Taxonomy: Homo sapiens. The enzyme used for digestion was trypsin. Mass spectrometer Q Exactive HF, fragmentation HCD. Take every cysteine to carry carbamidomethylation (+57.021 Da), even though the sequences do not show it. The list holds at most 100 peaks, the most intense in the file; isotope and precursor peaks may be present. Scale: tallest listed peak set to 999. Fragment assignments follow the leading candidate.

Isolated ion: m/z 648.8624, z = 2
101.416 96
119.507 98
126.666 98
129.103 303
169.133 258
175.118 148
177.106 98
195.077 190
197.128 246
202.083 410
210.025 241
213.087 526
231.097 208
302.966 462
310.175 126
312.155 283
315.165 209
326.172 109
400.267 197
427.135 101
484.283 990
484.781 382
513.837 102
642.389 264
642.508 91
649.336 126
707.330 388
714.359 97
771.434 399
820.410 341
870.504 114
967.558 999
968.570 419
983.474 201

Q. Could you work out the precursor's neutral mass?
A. Result 1295.710 Da; calc: (m/z − 1.00728) × 2.

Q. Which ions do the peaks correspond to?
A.
VP-CO internal 169.133
y1 175.118
VP internal 197.128
b2-H2O 213.087
b2 231.097
b3-H2O 312.155
PVE internal 326.172
y3 400.267
y8++ 484.283
y8++ 13C 484.781
y5 642.389
y6 771.434
y7 870.504
y8 967.558

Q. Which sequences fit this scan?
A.
1. ETVPVELEPKR	secure
Likely co-fragmented peptide: SNLYIAESTSGR/2 at m/z 649.32, with b2 202.083, b3 315.165, y7 707.330, y8 820.410, y9 983.474